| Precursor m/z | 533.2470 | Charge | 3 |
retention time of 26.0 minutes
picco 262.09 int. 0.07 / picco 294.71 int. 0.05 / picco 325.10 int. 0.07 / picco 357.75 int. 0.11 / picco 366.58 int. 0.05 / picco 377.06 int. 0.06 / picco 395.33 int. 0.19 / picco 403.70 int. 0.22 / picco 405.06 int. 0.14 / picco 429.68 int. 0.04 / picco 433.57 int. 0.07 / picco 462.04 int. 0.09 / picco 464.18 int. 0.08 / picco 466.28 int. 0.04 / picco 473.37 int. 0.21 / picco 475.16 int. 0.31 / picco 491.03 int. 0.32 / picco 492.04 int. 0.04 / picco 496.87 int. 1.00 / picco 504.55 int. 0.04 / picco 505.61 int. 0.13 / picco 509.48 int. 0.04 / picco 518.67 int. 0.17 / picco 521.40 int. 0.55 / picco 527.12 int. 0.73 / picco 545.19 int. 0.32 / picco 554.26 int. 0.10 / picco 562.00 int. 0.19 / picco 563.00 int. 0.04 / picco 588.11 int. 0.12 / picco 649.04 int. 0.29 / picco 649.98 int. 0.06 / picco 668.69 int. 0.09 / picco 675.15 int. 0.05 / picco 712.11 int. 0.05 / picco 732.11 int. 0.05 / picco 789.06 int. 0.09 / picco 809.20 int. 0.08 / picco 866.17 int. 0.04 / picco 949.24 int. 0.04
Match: [TMT6plex]-MVQSGGC[Carbamidomethyl]SANDSR
Estimated probability: 99%
PTMs: a TMT 6/10/11-plex tag on the N-terminus and carbamidomethylation on C7
Calculated mass: 1596.7187 Da
Error: +0.3 ppm
Backbone bonds with an ion: 10 of 12
Source protein: Calcium-dependent secretion activator 1 (Cadps, Q80TJ1)
Protein positions: 194-206
Organism: Mus musculus
Precursor neutral mass: 1596.719 Da
Annotated peaks:
| m/z | ion |
|---|---|
| 262.09 | y2 |
| 325.10 | y6(2+) |
| 377.06 | y3 |
| 395.33 | b6(2+) |
| 405.06 | y7(2+) |
| 433.57 | y8(2+) |
| 462.04 | y9(2+) |
| 475.16 | b7(2+) |
| 491.03 | y4 |
| 492.04 | y4 isotope |
| 505.61 | y10(2+) |
| 518.67 | b8(2+) |
| 527.12 | precursor-18(3+) |
| 545.19 | b9-18(2+) |
| 554.26 | b9(2+) |
| 562.00 | y5 |
| 563.00 | y5 isotope |
| 588.11 | b3 |
| 649.04 | y6 |
| 649.98 | y6 isotope |
| 668.69 | b11(2+) |
| 675.15 | b4 |
| 712.11 | b12(2+) |
| 732.11 | b5 |
| 789.06 | b6 |
| 809.20 | y7 |
| 866.17 | y8 |
| 949.24 | b7 |

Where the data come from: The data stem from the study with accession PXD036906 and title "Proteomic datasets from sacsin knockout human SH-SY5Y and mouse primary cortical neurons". The material is from Mus musculus. Proteins were subjected to digestion with trypsin. The fragments were produced by CID. MS2 resolution: low (0.5 m/z tolerance).